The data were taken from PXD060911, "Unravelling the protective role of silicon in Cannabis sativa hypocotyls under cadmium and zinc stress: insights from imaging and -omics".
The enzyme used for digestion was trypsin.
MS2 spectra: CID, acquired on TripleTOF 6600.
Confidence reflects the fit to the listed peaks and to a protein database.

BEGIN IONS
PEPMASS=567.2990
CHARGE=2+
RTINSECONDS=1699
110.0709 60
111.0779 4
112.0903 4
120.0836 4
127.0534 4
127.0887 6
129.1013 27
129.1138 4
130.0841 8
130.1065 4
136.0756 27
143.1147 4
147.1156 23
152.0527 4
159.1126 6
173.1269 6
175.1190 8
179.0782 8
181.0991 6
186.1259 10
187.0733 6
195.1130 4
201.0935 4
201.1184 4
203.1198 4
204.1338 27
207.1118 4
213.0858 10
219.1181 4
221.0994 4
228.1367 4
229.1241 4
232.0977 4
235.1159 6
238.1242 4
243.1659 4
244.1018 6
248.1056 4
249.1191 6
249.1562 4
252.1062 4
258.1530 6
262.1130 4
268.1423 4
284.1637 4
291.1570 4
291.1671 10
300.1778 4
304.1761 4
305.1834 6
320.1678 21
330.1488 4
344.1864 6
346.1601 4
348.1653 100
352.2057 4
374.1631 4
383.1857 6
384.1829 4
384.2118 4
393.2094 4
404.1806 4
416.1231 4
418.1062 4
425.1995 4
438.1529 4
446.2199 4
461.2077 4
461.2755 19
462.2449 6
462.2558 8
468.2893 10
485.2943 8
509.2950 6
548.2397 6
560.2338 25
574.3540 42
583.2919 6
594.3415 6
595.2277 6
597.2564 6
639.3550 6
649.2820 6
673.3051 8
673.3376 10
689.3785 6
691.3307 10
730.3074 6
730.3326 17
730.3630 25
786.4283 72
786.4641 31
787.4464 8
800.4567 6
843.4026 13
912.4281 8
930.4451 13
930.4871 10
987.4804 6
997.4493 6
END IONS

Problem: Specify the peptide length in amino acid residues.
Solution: 11 residues long.

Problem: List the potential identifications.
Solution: (pyro)-QVHPDIGISGK [99%]

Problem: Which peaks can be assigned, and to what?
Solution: b3 (348.17), y8 (786.43), immonium H (110.07), y6 (574.35), y1-H2O (129.10), y2 (204.13), b7 (730.36), y1 (147.12), a3 (320.17), y5 (461.28), PD internal (213.09), y3 (291.17), b6 (673.34), y1-NH3 (130.08), y9^2+ (462.26), y7 (689.38), b10 (987.48), y1-H2O M+1 (130.11)

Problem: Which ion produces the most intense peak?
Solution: m/z 348.1653: b3, the first 3 residues (QVH), charge 1+.

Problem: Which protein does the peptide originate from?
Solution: Histone H2B (G4B88_026635, A0A7J6GR20), residues 59 to 69 (not unique: other genes encoding it, 1).